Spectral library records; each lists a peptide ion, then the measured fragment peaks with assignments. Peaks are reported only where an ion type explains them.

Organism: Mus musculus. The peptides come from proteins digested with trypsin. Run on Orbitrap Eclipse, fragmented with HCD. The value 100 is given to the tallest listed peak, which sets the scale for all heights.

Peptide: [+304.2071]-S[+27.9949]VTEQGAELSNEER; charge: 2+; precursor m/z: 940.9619
175.119: 100 y1
304.162: 98 y2
420.242: 47 b1
519.309: 36 b2
620.356: 38 b3
634.277: 24 y5
747.365: 76 y6
749.401: 48 b4
1004.463: 54 y9
1115.499: 39 y10-NH3
1132.525: 43 y10
1134.553: 40 b8
1362.615: 45 y12
1461.677: 37 y13
Probability correct: 90%

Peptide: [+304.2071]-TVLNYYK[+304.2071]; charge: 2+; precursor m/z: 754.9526
136.076: 19 imm Y
305.215: 72 whole tag
378.267: 7 a1
391.200: 7 int. LNY
406.262: 49 b1
451.320: 100 y1
477.336: 9 a2
487.321: 8 b2-H2O
505.331: 33 b2
614.383: 37 y2
618.415: 32 b3
732.457: 31 b4
746.437: 9 precursor-NH3++
777.447: 14 y3
891.487: 20 y4
895.522: 17 b5
1004.572: 17 y5
1058.583: 17 b6
1103.643: 11 y6
Probability correct: 99%

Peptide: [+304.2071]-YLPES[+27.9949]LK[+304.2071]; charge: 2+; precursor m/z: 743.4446
136.076: 8 imm Y
183.149: 4 int. LP-CO
209.092: 3 int. PE-H2O
211.144: 4 int. LP
227.103: 4 int. PE
305.215: 35 whole tag
342.130: 4 int. PES[+27.9949]
440.284: 33 a1
451.321: 31 y1
468.278: 100 b1
553.368: 14 a2
564.404: 7 y2
581.362: 43 b2
661.421: 4 y3-H2O
679.432: 9 y3
807.457: 6 b4
808.473: 3 y4
905.527: 56 y5
922.485: 4 b5
1018.611: 12 y6
Probability correct: 90%

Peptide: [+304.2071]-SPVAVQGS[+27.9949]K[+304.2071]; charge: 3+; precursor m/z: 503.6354
143.118: 5 int. VA-CO
158.092: 2 int. QG-CO
171.113: 3 int. VA
186.087: 1 int. QG
226.164: 1 y1++
228.134: 4 int. VQ
274.672: 8 y2-H2O++
301.114: 2 int. QGS[+27.9949]
305.214: 10 whole tag
312.187: 2 y3++
364.251: 4 a1
367.212: 13 y4-H2O++
392.246: 44 b1
451.320: 18 y1
489.298: 3 b2
548.337: 4 y2-H2O
560.372: 13 a3
566.347: 12 y2
588.367: 58 b3
623.368: 51 y3
631.410: 10 a4
659.405: 100 b4
730.479: 3 a5
733.415: 3 y4-H2O
734.400: 17 y4-NH3
751.427: 13 y4
758.473: 11 b5
850.498: 2 y5
Probability correct: 90%

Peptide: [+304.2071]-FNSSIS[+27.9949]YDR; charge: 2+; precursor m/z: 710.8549
120.081: 6 imm F
136.076: 16 imm Y
158.092: 13 y1-NH3
175.119: 100 y1
273.120: 14 y2-NH3
290.146: 5 y2
305.215: 15 whole tag
424.288: 10 a1
436.183: 7 y3-NH3
452.283: 15 b1
453.209: 7 y3
566.326: 13 b2
568.237: 6 y4
653.358: 12 b3
702.342: 6 precursor-NH3++
722.380: 11 b4-H2O
740.390: 27 b4
768.352: 5 y6
853.474: 10 b5
855.383: 7 y7
952.400: 7 y8-NH3
968.499: 7 b6
969.427: 15 y8
Probability correct: 90%